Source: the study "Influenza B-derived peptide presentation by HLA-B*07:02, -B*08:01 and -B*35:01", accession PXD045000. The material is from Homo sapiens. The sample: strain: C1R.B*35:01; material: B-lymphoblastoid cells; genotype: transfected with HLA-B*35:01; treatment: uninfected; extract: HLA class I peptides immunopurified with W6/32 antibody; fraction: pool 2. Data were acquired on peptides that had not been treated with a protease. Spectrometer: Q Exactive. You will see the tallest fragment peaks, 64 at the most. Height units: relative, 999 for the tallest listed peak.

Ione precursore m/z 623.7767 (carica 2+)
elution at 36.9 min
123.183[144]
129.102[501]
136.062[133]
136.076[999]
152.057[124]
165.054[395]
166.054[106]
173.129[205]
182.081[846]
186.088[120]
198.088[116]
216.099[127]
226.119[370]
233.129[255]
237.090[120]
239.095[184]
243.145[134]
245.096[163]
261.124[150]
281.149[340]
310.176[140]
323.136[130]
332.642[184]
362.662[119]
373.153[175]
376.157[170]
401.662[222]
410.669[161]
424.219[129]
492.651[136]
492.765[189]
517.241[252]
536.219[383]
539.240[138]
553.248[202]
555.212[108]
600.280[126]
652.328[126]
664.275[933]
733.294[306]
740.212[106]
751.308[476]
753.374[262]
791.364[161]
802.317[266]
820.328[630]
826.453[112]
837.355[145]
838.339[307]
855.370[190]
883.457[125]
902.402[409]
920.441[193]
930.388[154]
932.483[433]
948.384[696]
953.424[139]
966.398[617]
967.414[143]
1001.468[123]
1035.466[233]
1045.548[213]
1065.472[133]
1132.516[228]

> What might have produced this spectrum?
M[+15.9949]PQYQSSQVY
Confidence: 90%
Other contenders: PM[+15.9949]QYQSSQVY - 10%
Two adjacent residues could be the other way round.

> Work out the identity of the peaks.
mz,ion
136.076,Y immonium
182.081,y1
198.088,internal QS-H2O
216.099,internal QS
226.119,internal PQ
245.096,b2
281.149,y2
373.153,b3
517.241,internal PQYQ
536.219,b4
600.280,b5-CH4SO
664.275,b5
733.294,b6-H2O
751.308,b6
820.328,b7-H2O
838.339,b7
902.402,b8-CH4SO
948.384,b8-H2O
966.398,b8
1001.468,b9-CH4SO
1065.472,b9

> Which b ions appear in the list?
b2, b3, b4, b5, b6, b7, b8 and b9.

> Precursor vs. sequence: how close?
The error is +4.2 ppm, given a calculated m/z of 623.7741.